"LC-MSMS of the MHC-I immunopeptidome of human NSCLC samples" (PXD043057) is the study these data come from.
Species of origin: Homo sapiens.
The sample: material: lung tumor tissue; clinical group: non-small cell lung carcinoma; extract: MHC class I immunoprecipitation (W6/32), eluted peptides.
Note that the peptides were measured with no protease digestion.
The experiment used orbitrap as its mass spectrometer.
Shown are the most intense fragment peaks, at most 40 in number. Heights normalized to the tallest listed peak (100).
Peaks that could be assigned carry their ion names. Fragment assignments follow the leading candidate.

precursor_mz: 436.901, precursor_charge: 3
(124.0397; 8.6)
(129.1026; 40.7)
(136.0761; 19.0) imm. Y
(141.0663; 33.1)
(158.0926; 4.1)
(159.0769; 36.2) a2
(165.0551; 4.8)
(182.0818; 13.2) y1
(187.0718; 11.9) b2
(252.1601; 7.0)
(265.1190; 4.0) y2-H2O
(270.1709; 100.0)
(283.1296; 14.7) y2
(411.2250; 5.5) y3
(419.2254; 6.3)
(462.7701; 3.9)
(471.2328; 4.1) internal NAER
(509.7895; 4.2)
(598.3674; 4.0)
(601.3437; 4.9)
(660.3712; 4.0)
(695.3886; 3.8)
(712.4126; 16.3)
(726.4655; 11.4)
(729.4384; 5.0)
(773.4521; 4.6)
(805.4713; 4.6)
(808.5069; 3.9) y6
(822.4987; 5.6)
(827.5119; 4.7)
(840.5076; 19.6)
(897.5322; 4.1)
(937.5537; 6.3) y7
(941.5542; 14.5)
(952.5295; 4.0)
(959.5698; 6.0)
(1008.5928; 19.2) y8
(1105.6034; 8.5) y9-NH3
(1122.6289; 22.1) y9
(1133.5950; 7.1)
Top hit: GENAERLKKTY - 0.99
Mods: none | Elemental formula: C56H93N17O19 | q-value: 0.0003 | Protein: A-kinase anchor protein 13 (AKAP13, Q12802) | Observed mass: 1307.681 Da